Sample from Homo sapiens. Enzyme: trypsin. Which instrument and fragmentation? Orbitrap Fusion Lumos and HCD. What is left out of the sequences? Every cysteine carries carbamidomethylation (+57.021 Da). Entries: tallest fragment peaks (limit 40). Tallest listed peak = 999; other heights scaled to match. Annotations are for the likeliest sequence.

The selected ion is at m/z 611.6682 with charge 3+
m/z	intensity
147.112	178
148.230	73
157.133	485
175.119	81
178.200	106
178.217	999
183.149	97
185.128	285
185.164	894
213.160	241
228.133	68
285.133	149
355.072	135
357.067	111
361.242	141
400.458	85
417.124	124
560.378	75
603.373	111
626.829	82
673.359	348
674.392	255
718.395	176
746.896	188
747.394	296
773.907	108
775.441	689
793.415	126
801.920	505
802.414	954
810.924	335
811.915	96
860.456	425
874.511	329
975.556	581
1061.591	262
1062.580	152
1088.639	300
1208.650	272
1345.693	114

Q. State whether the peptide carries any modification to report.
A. Yes, the peptide carries a diglycine remnant of ubiquitin on K8.

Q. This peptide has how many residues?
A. Residues: 14.

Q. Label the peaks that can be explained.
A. y1 = 147.11 | y3 = 361.24 | y5 = 603.37 | y6 = 718.40 | y8 = 1061.59 | y9 = 1208.65 | y10 = 1345.69 | y10^2+ = 673.36 | y11^2+ = 746.90 | y12^2+ = 810.92 | y13^2+ = 860.46 | b2 = 213.16 | y12-H2O^2+ = 801.92 | y12-NH3^2+ = 802.41 | a2 = 185.16 | int VQ = 228.13 | int FH = 285.13 | y11^2+ isotope = 747.39

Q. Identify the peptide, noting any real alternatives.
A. LVQFHFTK[GG]DLETLK
Conf.: near certain
Other possibilities: none

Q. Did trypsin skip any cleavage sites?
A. Missed cleavages: none.

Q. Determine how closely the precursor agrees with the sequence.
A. Expected m/z 611.6684; deviation -0.3 ppm.

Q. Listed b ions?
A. b2.